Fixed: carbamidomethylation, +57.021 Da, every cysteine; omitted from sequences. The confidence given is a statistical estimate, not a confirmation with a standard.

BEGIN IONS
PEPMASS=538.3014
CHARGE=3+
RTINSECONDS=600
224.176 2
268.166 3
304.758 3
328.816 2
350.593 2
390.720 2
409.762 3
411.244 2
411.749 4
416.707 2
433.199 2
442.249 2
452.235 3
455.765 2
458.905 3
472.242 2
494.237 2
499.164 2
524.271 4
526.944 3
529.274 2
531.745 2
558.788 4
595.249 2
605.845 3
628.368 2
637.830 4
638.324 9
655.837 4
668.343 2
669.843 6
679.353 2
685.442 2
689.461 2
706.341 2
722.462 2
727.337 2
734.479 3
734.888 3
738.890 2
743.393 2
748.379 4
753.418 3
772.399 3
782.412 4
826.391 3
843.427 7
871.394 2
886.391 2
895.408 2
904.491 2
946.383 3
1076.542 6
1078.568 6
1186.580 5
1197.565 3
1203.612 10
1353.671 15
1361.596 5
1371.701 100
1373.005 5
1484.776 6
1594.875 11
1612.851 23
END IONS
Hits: {"KLPASQQASRGLSNR": 0.90}
Mods: none
Formula: C66H117N25O22
Monoisotopic mass: 1611.8805 Da
Explained intensity: 48%
Cleavages seen: 6 of 14
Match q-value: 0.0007
Residues the ladder does not order: A8-R15
Fragment annotation: y13 = 1371.70, y13-H2O = 1353.67, y11 = 1203.61, y8-NH3 = 843.43, y14 = 1484.78, y11-NH3 = 1186.58, y12 2+ = 637.83, y10 2+ = 558.79, y7-NH3 = 772.40, b7 = 753.42, y5-NH3 = 529.27, b2-H2O = 224.18, y4-NH3 = 472.24

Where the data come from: Digest: trypsin. MS used: timsTOF Pro.